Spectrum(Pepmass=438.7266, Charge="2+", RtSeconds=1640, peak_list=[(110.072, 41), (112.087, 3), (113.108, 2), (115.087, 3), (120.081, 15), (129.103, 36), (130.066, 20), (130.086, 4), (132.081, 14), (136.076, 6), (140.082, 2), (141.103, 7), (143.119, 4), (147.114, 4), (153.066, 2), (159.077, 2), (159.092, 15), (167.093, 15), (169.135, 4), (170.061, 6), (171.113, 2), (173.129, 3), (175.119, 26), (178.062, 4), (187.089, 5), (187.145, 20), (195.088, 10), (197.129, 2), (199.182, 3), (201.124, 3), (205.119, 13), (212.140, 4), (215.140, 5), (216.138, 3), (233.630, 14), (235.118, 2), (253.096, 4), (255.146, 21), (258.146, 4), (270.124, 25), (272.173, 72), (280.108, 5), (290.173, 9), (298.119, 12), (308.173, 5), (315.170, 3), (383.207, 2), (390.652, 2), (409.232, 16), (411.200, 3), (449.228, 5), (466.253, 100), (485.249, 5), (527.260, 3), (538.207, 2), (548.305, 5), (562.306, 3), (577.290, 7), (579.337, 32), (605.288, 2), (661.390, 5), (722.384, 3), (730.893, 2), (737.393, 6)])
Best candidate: (pyro)-QWIGHPR (confidence 99%)
Backbone bonds with an ion: 5 of 6 | Neutral mass: 875.439 Da | Order not shown by the fragments: Q1-W2
Matched peaks:
110.072 → imm. H
112.087 → imm. R-NH3
143.119 → IG-CO internal
159.092 → imm. W
167.093 → GH-CO internal
171.113 → IG internal
175.119 → y1
195.088 → GH internal
233.630 → y4++
235.118 → HP internal
255.146 → y2-NH3
270.124 → a2
272.173 → y2
280.108 → b2-H2O
290.173 → y5++
298.119 → b2
308.173 → IGH internal
409.232 → y3
411.200 → b3
449.228 → y4-NH3
466.253 → y4
562.306 → y5-NH3
577.290 → a5
579.337 → y5
605.288 → b5

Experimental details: Proteolysis: trypsin. Fragmentation by HCD.